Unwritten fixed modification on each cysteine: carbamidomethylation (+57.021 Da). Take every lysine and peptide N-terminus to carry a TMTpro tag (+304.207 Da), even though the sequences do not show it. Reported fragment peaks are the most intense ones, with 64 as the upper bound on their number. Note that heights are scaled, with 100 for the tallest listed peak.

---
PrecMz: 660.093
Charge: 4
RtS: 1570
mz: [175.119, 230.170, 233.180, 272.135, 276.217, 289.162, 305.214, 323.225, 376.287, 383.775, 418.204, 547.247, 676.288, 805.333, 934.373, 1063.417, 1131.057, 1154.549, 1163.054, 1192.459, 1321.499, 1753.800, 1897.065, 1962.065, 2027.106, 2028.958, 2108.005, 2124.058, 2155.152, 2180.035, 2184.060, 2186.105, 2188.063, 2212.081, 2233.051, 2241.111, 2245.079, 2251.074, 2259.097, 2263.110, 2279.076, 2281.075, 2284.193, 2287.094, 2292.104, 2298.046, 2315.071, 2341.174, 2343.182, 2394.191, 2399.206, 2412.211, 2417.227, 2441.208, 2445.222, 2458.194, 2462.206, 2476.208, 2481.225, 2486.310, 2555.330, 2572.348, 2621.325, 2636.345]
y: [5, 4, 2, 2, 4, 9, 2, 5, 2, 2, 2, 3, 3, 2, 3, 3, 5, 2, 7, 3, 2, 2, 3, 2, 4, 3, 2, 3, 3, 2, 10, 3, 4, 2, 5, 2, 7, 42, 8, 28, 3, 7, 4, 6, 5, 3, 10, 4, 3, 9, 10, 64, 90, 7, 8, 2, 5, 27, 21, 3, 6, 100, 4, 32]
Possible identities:
* M(ox)KKEEEEEEEENR (prob. 90%)
PTMs: oxidation on M1
Chemical formula: C91[13C]21H184N22[15N]6O41S
Calculated mass: 2636.3421 Da
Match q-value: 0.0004
Observed mass: 2636.343 Da
Order taken from the database: none
Ions assigned:
ion	m/z
y1	175.12
y2-NH3	272.14
y2	289.16
cleaved tag	305.21
y3	418.20
y4	547.25
y5	676.29
y6	805.33
y7	934.37
y8	1063.42
y9	1192.46
y10	1321.50
y11	1753.80
b8	1962.07
b9-CH4SO	2027.11
y12	2186.11
b12-H2O	2445.22

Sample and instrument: The sample originates from Rattus norvegicus. Sample details: material: hippocampus; time: young adult (8 weeks old at start); tmt mix: ethanol gavage and water gavage rats; fraction: 20. The digest was prepared with trypsin. The measurements were made on Q Exactive HF.